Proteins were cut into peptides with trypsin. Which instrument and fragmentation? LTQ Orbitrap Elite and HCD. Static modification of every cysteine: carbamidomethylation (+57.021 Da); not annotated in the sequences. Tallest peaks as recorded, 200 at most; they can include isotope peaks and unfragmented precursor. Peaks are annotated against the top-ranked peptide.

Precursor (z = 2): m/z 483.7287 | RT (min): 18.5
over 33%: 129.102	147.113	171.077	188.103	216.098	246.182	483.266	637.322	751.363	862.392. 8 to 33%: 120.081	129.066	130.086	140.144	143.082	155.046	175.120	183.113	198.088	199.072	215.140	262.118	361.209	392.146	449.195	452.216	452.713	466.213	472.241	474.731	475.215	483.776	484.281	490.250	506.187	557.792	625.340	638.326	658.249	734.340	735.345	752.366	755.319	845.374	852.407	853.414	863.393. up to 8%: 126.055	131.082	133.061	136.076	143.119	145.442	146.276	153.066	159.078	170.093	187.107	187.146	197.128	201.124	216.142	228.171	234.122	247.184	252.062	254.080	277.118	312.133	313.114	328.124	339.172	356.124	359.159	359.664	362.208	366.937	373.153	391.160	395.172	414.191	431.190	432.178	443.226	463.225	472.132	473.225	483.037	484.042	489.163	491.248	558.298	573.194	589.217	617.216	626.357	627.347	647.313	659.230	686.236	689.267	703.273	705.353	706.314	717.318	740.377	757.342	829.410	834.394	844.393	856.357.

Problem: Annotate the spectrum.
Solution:
- 120.081: immonium F
- 129.102: y1-H2O+
- 130.086: y1-NH3+
- 147.113: y1+
- 188.103: a2+
- 198.088: b2-H2O+
- 199.072: b2-NH3+
- 216.098: b2+
- 228.171: y2-H2O+
- 234.122: internal NF-CO
- 246.182: y2+
- 247.184: y2+ M+1
- 262.118: internal NF
- 277.118: internal FE
- 312.133: b3-H2O+
- 313.114: b3-NH3+
- 361.209: y3+
- 373.153: internal NFE-H2O
- 391.160: internal NFE
- 392.146: internal FED
- 472.241: y4-H2O+
- 473.225: y4-NH3+
- 475.215: parent-NH3++
- 490.250: y4+
- 506.187: internal NFED
- 637.322: y5+
- 638.326: y5+ M+1
- 703.273: b6-H2O+
- 734.340: y6-NH3+
- 735.345: y6-NH3+ M+1
- 751.363: y6+
- 752.366: y6+ M+1
- 834.394: y7-H2O+
- 852.407: y7+
- 853.414: y7+ M+1

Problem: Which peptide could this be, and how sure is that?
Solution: NTNFEDVK
Confidence: confident, 99%

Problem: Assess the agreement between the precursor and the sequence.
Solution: A theoretical m/z of 483.7300 puts the error at -2.7 ppm.

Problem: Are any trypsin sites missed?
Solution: There are none.

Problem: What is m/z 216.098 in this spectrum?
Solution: The peak at m/z 216.098 is assigned to b2+, which represents the first 2 residues (NT), charge 1+.

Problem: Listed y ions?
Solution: y1, y2, y3, y4, y5, y6 and y7.